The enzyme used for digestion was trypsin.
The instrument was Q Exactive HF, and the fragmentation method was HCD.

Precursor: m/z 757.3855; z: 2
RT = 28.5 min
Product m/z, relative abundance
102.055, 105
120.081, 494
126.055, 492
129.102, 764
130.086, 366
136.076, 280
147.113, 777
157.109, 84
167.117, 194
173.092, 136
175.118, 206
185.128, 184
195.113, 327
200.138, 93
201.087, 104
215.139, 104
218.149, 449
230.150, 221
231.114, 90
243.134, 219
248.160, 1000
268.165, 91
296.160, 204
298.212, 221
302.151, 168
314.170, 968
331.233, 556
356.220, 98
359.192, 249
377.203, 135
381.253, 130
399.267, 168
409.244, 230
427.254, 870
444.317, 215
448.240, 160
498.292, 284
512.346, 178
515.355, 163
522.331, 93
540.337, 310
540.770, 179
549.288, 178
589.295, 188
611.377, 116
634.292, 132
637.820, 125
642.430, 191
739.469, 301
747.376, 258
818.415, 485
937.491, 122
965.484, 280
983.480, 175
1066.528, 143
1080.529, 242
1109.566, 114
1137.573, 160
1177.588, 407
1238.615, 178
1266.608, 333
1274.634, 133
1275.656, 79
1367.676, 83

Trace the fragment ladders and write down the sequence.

For precursor m/z 757.3855 and charge 2+: neutral mass 1512.756 Da.

Start at 19.018 (water plus a proton) and follow the y series from the C-terminus:
y1 147.113: +128.095 = K
y2 248.160: +101.047 = T
y3 377.203: +129.043 = E
y4 448.240: +71.037 = A
y5 549.288: +101.048 = T
Remaining mass between the last y ion and MH+: 964.48 = residues left unassigned

Series: b; read from: N-terminus; start: a proton (1.007):
b 634.292: +633.285 = residues left unassigned
b 747.376: +113.084 = L/I
b 818.415: +71.039 = A
b 965.484: +147.069 = F
b 1066.528: +101.044 = T
b 1137.573: +71.045 = A
b 1266.608: +129.035 = E
From the last b ion up to MH+ less water: 229.15 = a gap that may be K + T (this step gives no order)

From these steps alone: <gap 633.285>LAFTAETK. I and L are not distinguished.

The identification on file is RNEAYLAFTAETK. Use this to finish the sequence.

633.285 Da is RNEAY, whose residues add up to 633.287.
Its calculated mass is 1512.757 Da, and the precursor gives 1512.756.

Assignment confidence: very high
Annotated peaks: Imm-E (102.06) | Imm-F (120.08) | y1-H2O+ (129.10) | y1-NH3+ (130.09) | Imm-Y (136.08) | y1+ (147.11) | y2-H2O+ (230.15) | y2+ (248.16) | y3-H2O+ (359.19) | y3+ (377.20) | y4+ (448.24) | y5+ (549.29) | b5+ (634.29) | b6+ (747.38) | b7+ (818.42) | a8+ (937.49) | b8+ (965.48) | b9+ (1066.53) | a10+ (1109.57) | b10+ (1137.57) | a11+ (1238.62) | b11+ (1266.61)
Likely also present: AAPPPPPETFGAYAK [z=2] - y2+ (218.15) | y9+ (983.48) | y10+ (1080.53) | y11+ (1177.59) | y12+ (1274.63)